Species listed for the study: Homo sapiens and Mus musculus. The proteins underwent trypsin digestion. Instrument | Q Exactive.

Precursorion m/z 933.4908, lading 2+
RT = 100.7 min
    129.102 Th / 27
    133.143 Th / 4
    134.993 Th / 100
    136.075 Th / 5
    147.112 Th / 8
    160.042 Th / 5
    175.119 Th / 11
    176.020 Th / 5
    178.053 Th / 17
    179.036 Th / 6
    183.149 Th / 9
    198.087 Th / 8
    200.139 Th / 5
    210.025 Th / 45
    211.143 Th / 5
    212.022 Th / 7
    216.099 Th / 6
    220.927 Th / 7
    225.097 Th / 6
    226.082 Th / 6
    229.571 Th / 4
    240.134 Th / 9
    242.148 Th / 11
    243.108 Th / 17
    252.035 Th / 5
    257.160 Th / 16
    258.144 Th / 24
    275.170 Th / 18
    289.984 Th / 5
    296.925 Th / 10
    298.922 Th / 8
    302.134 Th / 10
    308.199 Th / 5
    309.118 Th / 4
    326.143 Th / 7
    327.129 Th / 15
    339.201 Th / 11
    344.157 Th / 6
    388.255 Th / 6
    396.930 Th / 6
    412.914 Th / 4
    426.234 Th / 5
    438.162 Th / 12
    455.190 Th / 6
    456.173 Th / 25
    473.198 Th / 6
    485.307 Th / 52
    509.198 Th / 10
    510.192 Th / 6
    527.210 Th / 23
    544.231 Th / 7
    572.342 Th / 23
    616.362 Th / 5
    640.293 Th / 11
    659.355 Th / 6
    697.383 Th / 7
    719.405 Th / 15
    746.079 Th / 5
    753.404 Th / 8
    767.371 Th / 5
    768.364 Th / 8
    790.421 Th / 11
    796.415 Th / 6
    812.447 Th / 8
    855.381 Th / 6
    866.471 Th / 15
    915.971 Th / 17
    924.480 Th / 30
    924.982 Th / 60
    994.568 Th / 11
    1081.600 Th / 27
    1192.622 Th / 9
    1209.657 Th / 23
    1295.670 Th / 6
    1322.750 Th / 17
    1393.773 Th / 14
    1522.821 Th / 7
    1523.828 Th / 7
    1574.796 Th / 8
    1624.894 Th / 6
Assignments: 129.102 (y1-H2O), 147.112 (y1), 183.149 (int(PL-CO)), 198.087 (int(NT-H2O)), 211.143 (int(PL)), 216.099 (int(NT)), 225.097 (b2-H2O), 226.082 (b2-NH3), 242.148 (int(LQ)), 243.108 (b2), 257.160 (y2-H2O), 258.144 (y2-NH3), 275.170 (y2), 302.134 (int(TEA)), 326.143 (b3-H2O), 327.129 (b3-NH3), 339.201 (int(PLQ)), 344.157 (b3), 388.255 (y3), 426.234 (int(SPLQ)), 455.190 (b4-H2O), 456.173 (b4-NH3), 473.198 (b4), 485.307 (y4), 527.210 (b5-NH3), 544.231 (b5), 572.342 (y5), 640.293 (b6-NH3), 697.383 (y12++), 719.405 (y6), 753.404 (y13-NH3++), 767.371 (b7-H2O), 796.415 (b14++), 812.447 (y14++), 855.381 (b8-NH3), 866.471 (y7), 924.480 (parent-H2O++), 924.982 (parent-NH3++), 994.568 (y8), 1081.600 (y9), 1192.622 (y10-NH3), 1209.657 (y10), 1322.750 (y11), 1393.773 (y12), 1522.821 (y13), 1523.828 (y13 M+1), 1574.796 (b14-NH3)
Matches:
1. QNTEALQSKFFSPLQK | confident
Mods: none
Formula: C84H132N22O26
Calculated mass: 1864.9683 Da
Mass error: -0.7 ppm
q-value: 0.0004
Protein: 2,4-dienoyl-CoA reductase [(3E)-enoyl-CoA-producing], mitochondrial (DECR1, Q16698)
Measured neutral mass: 1864.967 Da
Peptide ends: one end was not made by the enzyme
Stretches of unproven order: Q1-N2